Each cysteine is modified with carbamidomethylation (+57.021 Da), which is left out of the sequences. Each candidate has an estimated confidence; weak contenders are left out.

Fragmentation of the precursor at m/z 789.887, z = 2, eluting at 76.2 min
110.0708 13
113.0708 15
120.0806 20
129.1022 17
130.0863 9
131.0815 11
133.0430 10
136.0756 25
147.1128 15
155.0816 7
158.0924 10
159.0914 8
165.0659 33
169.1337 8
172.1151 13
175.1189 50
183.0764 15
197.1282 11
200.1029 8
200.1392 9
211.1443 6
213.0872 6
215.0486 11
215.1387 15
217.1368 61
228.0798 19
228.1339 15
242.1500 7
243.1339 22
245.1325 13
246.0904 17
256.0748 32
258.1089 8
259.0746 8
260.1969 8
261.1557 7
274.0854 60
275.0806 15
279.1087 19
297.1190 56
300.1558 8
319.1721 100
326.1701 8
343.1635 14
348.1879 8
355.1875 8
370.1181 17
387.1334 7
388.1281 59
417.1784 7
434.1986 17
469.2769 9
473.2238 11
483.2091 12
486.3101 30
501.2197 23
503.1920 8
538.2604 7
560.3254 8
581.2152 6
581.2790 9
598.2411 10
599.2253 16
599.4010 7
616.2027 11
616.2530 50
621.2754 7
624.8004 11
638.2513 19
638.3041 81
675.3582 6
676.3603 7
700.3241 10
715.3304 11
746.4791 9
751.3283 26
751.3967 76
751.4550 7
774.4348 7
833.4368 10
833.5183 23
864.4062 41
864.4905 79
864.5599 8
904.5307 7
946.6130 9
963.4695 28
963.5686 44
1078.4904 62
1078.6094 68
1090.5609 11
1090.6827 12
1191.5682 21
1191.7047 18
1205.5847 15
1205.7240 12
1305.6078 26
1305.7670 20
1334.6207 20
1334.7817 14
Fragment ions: 175.1189 = y_1 +R, 319.1721 = y_3 +GS, 434.1986 = y_4 +D, 274.0854 = b_2 +[+42.0106]-AC, 388.1281 = b_3 +N, 158.0924 = y_1-17, 256.0748 = b_2-18, 370.1181 = b_3-18, 246.0904 = a_2, 343.1635 = int(NLD), 503.1920 = int(CNLD), 120.0806 = imm(F), 133.0430 = imm(C(cam))
What it could be:
1. [+42.0106]-ACNLDVILGFDGSR, very strong, 99%
Mods: acetylation on the N-terminus
Share of listed intensity explained: 21%
From protein: Collagen alpha-3(VI) chain (COL6A3, P12111)
Species: Homo sapiens
Order taken from the database: A1-C2, L4-F10, G12-S13

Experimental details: The sample was taken from Homo sapiens. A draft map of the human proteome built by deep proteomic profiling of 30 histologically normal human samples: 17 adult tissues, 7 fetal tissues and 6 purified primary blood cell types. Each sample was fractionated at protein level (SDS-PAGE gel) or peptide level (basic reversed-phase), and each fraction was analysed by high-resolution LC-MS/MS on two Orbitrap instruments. The sample: clinical group: histologically normal; time: adult; material: colon; extract: SDS-PAGE gel protein fractionation; method: gel fractionation, LTQ Orbitrap Elite; fraction: 07. Enzyme: trypsin. Fragmentation method: HCD.